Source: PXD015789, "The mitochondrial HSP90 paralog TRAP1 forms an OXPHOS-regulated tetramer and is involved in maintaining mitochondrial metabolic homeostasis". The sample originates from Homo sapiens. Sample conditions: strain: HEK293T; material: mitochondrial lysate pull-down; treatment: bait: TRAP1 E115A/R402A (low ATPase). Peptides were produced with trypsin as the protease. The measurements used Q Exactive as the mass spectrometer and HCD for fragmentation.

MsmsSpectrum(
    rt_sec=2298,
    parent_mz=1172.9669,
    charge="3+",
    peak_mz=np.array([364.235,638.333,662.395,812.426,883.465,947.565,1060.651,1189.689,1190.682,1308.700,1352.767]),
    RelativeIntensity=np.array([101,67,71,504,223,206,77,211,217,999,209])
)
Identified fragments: y8+ 812.426, y9+ +A 883.465, y14+ 1308.700, b3+ +LLH 364.235, b6+ +INA 662.395, b9+ +TAL 947.565, b10+ +L 1060.651, b11+ +E 1189.689, b12+ +Y 1352.767, b11+ 13C 1190.682
Peptide: LLHINATALLEYPEYSGPLLPASAVAPGPSALDR
Confidence: fairly high
Mods: none
Elemental formula: C161H254N40O48
Precursor error: +3.5 ppm
Explained intensity: 98%
Backbone bonds with an ion: 9 of 33
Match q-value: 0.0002
Protein match: FAST kinase domain-containing protein 4 (TBRG4, Q969Z0)
Observed mass: 3515.879 Da
Order not fixed by the main ion series: L1-H3, I4-A6, T7-L9, P13-L20, P21-V25, P27-R34